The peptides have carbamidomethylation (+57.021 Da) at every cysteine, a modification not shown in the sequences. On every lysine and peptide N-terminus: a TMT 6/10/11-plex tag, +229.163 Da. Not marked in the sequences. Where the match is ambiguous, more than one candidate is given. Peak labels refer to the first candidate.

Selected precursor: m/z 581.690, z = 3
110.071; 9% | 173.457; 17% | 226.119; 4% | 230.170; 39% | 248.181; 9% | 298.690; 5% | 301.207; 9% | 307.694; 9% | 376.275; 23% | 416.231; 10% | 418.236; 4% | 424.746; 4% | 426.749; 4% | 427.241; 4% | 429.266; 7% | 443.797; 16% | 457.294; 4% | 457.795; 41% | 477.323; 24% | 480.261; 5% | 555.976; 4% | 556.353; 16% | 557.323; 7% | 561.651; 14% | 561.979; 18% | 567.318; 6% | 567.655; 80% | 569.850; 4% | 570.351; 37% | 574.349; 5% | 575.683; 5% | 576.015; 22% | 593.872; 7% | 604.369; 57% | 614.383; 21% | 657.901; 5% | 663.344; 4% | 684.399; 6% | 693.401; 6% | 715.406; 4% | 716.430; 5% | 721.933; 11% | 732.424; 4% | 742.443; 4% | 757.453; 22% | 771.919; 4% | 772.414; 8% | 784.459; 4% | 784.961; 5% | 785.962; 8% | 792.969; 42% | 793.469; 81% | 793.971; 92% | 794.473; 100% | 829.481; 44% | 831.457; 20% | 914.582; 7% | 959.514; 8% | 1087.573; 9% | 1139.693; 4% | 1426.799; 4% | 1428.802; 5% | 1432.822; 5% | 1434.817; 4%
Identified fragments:
* 376.275 = y1 +K
* 604.369 = y3 +PM
* 732.424 = y4 +Q
* 829.481 = y5 +P
* 593.872 = y6²⁺ +K
* 657.901 = y7²⁺ +Q
* 721.933 = y8²⁺ +Q
* 301.207 = b1 +A
* 429.266 = b2 +Q
* 557.323 = b3 +Q
* 914.582 = b4 +K
* 457.795 = b4²⁺
* 1139.693 = b6 +PQ
* 570.351 = b6²⁺
* 684.399 = b8²⁺ +PM
* 715.406 = y4-NH3
* 575.683 = prec-H2O³⁺
* 576.015 = prec-NH3³⁺
* 614.383 = int QQK
* 230.170 = tag ion
Best candidate: AQQKPQPMK (0.99)
Elemental formula: C69[13C]12H138N17[15N]3O19S; Calculated monoisotopic mass: 1742.0481 Da; Matched intensity: 33%; Bonds covered: 7 of 8; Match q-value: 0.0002; Measured neutral mass: 1742.048 Da; Residues the ladder does not order: P7-M8

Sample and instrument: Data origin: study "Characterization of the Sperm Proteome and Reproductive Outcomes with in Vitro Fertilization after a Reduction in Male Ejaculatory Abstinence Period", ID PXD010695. Species of origin: Homo sapiens. Experimental condition: material: sperm from semen; clinical group: normal. Enzyme: trypsin. Which instrument and fragmentation? Orbitrap Fusion and HCD.